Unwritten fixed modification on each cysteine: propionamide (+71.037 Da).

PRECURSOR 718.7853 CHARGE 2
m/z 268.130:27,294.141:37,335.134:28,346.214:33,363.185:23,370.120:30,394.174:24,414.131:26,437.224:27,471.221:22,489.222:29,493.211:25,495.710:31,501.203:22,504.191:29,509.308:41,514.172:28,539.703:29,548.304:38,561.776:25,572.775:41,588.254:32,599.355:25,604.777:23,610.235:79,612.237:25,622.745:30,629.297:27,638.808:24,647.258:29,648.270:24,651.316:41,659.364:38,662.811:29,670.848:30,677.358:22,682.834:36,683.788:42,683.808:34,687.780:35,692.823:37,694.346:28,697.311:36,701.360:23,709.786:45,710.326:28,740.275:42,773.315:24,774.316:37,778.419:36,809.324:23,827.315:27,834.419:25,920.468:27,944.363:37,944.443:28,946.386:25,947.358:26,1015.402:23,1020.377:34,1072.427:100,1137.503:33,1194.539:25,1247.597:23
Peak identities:
m/z 610.24: y5
m/z 773.32: y6 +Y
m/z 944.36: y8 +GN
m/z 1015.40: y9 +A
m/z 1072.43: y10 +G
m/z 493.21: b6
m/z 489.22: y4-CH4SO
m/z 809.32: b9-H2O
m/z 709.79: precursor-H2O 2+
Candidate peptides: {"GGSYGAGNYGM[+15.9949]CGR": 0.80}
Observed mass: 1435.556 Da

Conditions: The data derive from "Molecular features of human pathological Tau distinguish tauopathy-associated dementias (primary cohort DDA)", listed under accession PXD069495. Species of origin: Homo sapiens. Sample conditions: material: cerebral cortex; clinical group: Alzheimer disease; extract: sarkosyl-insoluble fraction. Digestion protease: trypsin. Acquisition instrument: timsTOF Pro.